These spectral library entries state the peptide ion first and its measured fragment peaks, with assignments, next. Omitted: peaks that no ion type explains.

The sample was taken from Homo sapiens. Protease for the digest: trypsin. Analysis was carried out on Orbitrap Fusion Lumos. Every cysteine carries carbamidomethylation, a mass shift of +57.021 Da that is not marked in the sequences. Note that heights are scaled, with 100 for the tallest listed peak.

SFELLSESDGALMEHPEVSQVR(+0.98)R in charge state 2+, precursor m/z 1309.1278
175.118 → 39 (y1)
207.112 → 10 (a2)
235.106 → 15 (b2)
364.149 → 57 (b3)
477.235 → 33 (b4)
590.319 → 16 (b5)
646.358 → 16 (y5)
954.504 → 13 (y8-NH3)
971.523 → 100 (y8)
1108.575 → 31 (y9)
1237.618 → 23 (y10)
1300.616 → 40 (parent-NH3++)
1368.670 → 16 (y11)
1481.764 → 15 (y12)
1609.826 → 15 (y14)
1646.730 → 32 (b15)
How sure: 95%

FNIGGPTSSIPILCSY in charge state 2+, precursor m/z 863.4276
182.081 → 38 (y1)
183.149 → 48 (internal-IP-CO)
211.144 → 53 (internal-IP)
220.075 → 23 (internal-CS-CO)
245.091 → 10 (b2-NH3)
246.127 → 14 (internal-LC-CO)
248.070 → 42 (internal-CS)
251.102 → 19 (y2-H2O)
262.119 → 43 (b2)
269.113 → 52 (y2)
274.122 → 57 (internal-LC)
313.151 → 14 (internal-GGPT)
324.228 → 43 (internal-IPI)
361.152 → 10 (internal-LCS)
375.201 → 9 (b3)
411.136 → 24 (y3-H2O)
429.143 → 58 (y3)
484.261 → 30 (internal-PILC)
542.231 → 22 (y4)
752.365 → 100 (y6)
756.374 → 9 (b8-H2O)
757.356 → 11 (b8-NH3)
861.412 → 17 (b9)
956.486 → 28 (b10-H2O)
957.469 → 28 (b10-NH3)
974.492 → 45 (b10)
1184.625 → 19 (b12)
How sure: 99%